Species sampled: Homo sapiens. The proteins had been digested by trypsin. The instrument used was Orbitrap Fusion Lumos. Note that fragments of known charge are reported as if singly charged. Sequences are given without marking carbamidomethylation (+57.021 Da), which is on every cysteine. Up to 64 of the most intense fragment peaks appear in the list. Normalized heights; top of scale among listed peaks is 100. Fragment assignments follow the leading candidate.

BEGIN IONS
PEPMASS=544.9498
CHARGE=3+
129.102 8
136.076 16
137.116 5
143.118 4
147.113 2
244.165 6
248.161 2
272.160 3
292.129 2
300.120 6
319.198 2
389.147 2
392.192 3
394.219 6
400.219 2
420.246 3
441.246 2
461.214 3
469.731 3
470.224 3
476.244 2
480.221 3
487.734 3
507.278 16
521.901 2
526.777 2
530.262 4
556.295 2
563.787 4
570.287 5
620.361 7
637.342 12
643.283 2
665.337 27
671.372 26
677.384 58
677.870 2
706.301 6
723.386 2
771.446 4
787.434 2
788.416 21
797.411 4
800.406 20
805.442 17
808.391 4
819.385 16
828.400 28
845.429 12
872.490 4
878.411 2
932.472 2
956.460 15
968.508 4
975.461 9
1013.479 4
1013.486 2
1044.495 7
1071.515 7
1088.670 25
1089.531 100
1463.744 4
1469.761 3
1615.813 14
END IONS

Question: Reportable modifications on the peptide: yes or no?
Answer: No, none.

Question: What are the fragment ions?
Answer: 677.38 -> y7; 828.40 -> b8; 665.34 -> b7; 788.42 -> y15(2+); 800.41 -> a8; 805.44 -> y8; 136.08 -> immonium Y; 507.28 -> y5; 956.46 -> b9; 637.34 -> a7; 129.10 -> y1-H2O; 620.36 -> y6; 394.22 -> y8-H2O(2+); 563.79 -> b11(2+); 968.51 -> y9; 1013.48 -> b10; 420.25 -> y4; 469.73 -> b9-H2O(2+); 470.22 -> b9-NH3(2+); 476.24 -> y9-NH3(2+); 292.13 -> YQ internal; 147.11 -> y1; 248.16 -> y2; 319.20 -> y3; 787.43 -> y8-H2O

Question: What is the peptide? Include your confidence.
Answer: GKGHDGLYQGLSTATK [0.99]

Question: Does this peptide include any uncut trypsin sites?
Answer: Missed sites: 1, after K2.